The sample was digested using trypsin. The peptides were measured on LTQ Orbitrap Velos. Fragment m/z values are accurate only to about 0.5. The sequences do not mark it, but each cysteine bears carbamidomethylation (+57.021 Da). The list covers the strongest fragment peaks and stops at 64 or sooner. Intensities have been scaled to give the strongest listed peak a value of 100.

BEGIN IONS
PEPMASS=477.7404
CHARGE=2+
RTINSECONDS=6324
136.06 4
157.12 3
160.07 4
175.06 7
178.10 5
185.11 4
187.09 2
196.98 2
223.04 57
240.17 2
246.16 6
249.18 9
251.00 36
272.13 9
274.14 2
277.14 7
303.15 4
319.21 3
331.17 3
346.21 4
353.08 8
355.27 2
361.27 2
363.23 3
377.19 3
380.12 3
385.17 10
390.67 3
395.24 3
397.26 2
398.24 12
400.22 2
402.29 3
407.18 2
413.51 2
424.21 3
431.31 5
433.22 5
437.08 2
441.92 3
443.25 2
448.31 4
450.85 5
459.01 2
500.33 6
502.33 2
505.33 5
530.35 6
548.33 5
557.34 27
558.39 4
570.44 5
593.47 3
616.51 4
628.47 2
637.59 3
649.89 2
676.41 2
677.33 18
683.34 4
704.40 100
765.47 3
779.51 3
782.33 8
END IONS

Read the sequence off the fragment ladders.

Precursor m/z = 477.7404, charge = 2+, neutral mass = 953.466 Da.

We read the y series from the C-terminus, starting from water plus a proton (19.018):
y1 175.06: +156.04 = R
y2 272.13: +97.07 = P
y3 385.17: +113.04 = L/I
y4 500.33: +115.16 = D
y5 557.34: +57.01 = G
y6 704.40: +147.06 = F
How far from the last y ion to MH+? 250.07 = tentatively H + L/I, or S + Y, order unknown

b ladder (N-terminus first), start = proton (1.007):
b(n) 398.24: +397.23 = residues not identified by this step
b(n) 683.34: +285.10 = tentatively E + R, or V + W, order unknown
The gap from the last b ion to the whole peptide (MH+, less water) is 253.12, which corresponds to tentatively P + R, order unknown

These singly charged ions give only part of the sequence: <gap 250.07>FGDLPR. L is written for L/I.

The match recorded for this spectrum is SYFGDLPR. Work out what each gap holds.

250.07 Da is SY, whose residues add up to 250.095.
Total: 953.461 Da calculated, 953.466 Da from the precursor.

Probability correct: 99%
Assignments: immonium Y = 136.06 | y1-H2O = 157.12 | y1 = 175.06 | a2 = 223.04 | b2 or y4 2+ = 251.00 | y2 = 272.13 | y6 2+ = 353.08 | b3-H2O = 380.12 | y3 = 385.17 | b3 = 398.24 | y4 = 500.33 | y5 = 557.34 | y5 M+1 = 558.39 | b6 = 683.34 | y6 = 704.40